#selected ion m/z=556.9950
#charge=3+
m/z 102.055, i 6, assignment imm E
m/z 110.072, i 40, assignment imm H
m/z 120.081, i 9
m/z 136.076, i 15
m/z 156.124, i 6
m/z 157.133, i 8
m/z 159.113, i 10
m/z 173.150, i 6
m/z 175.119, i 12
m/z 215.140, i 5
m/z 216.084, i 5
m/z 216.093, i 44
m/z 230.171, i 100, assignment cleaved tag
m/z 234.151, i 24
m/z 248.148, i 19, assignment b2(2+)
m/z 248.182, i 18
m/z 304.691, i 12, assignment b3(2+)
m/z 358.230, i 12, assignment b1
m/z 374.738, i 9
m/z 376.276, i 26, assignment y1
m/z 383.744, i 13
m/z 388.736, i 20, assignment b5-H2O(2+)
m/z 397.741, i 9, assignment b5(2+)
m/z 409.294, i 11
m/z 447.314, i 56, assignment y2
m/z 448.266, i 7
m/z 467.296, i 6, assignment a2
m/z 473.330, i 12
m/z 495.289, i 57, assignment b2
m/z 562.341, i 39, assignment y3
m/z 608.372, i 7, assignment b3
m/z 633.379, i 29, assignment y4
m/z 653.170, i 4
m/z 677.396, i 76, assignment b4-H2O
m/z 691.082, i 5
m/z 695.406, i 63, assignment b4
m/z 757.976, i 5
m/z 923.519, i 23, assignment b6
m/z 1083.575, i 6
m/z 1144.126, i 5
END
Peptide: [TMT6plex]-QHLSVELADAK[TMT6plex] (0.99)
Modified residues: a TMT 6/10/11-plex tag on the N-terminus and a TMT 6/10/11-plex tag on K11
Calculated monoisotopic mass: 1667.9612 Da
Mass error: +1.2 ppm
Share of listed intensity explained: 71%
Protein match: Girdin (CCDC88A, Q3V6T2)
Protein's organism: Homo sapiens
Observed mass: 1667.963 Da
Residues the ladder does not order: none

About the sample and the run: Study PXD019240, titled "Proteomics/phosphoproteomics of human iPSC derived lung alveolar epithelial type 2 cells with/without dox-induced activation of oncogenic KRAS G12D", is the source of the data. The sample was sourced from Homo sapiens. Conditions of this sample: strain: iPSC line with NKX2-1 GFP and SFTPC tdTomato reporters; material: iPSC-derived alveolar epithelial type 2 cells; genotype: doxycycline-inducible KRAS G12D in AAVS1; extract: whole proteome; tmt mix: doxycycline vs vehicle. The digestion used trypsin. Recorded on Q Exactive HF-X. Multiply charged fragments may be listed at their singly charged m/z, since the data were charge-deconvoluted.